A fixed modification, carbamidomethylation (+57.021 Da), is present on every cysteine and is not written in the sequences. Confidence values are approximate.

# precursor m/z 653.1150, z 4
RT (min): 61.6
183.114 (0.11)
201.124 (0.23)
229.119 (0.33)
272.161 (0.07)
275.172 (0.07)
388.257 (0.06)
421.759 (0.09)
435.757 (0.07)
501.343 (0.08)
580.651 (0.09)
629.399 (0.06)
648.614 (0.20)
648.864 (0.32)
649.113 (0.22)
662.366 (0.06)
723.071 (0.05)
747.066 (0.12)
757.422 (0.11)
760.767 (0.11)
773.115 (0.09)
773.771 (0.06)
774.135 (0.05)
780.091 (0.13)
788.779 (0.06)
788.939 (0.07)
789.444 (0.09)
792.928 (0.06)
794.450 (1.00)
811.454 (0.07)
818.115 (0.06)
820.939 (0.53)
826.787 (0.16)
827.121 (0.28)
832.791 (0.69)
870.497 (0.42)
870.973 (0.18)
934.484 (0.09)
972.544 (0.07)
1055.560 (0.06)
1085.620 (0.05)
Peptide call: LDTIRTGLVGM(+15.99)LTHLDDLQLIQK, probability 0.99
Mods: oxidation on M11
Theoretical neutral mass: 2608.4258 Da
Mass error: +1.9 ppm
Matched intensity: 70%
Organism: Homo sapiens
Measured neutral mass: 2608.431 Da
Order not shown by the fragments: R5-G7, G10-L12, T13-H14, Q22-K23
Assignments: a2 at 201.124; b2 at 229.119; internal TGL at 272.161; y2 at 275.172; y3 at 388.257; b8^2+ at 435.757; y4 at 501.343; y15^3+ at 580.651; y5 at 629.399; p-H2O^4+ at 648.614; p-NH3^4+ at 648.864; p-NH3^4+ 13C at 649.113; y11^2+ at 662.366; y19^3+ at 723.071; b7 at 757.422; y20^3+ at 760.767; y14-CH4SO^2+ at 788.939; y14-CH4SO^2+ 13C at 789.444; y21^3+ at 794.450; y14^2+ at 820.939; y22^3+ at 832.791; b17^2+ at 934.484; y8 at 972.544; y9 at 1085.620

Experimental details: organism=Homo sapiens. The proteins underwent trypsin digestion. Frag. method: HCD.